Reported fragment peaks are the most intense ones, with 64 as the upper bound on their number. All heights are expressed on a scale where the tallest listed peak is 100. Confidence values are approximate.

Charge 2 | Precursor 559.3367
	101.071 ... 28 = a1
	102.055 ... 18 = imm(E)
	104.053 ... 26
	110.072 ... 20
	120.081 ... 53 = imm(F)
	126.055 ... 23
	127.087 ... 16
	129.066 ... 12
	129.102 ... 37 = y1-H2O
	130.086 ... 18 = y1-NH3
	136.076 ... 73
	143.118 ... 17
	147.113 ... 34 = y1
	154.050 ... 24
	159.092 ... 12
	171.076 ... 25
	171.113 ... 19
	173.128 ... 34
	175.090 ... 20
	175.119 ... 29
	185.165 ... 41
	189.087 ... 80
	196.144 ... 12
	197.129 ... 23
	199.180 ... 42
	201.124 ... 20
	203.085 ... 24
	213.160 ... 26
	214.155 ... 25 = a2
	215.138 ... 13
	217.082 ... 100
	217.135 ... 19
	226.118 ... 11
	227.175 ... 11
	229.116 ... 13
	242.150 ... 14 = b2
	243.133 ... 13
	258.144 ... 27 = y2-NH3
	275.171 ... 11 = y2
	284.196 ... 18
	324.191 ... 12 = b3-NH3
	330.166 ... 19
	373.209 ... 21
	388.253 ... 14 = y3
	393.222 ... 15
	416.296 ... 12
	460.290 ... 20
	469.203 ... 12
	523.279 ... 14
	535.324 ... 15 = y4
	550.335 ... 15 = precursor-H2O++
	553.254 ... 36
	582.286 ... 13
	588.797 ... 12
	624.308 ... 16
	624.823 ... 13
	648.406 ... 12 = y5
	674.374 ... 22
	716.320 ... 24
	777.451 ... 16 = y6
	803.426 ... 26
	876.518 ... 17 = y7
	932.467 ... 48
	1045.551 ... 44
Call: QLVEIFLQK (0.99)
Molecular formula: C53H88N12O14
Backbone bonds with an ion: 7 of 8
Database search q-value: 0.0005
Protein: Zinc transporter ZIP12 (SLC39A12, Q504Y0)
Species: Homo sapiens
Residues whose order the peaks leave open: Q1-L2
Likely interfering peptide: SELVAMLEEEELRK, 3+, precursor 559.29. Ions: b2 = 217.082 | b3 = 330.166 | y3 = 416.296 | y6 = 803.426 | y7 = 932.467 | y8 = 1045.551

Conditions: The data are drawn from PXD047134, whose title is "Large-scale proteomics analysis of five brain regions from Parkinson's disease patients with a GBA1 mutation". Origin (species): Homo sapiens. The sample: material: brain tissue; clinical group: idiopathic Parkinson's disease. Digestion protease: trypsin. MS/MS on Q Exactive HF, fragmentation by HCD.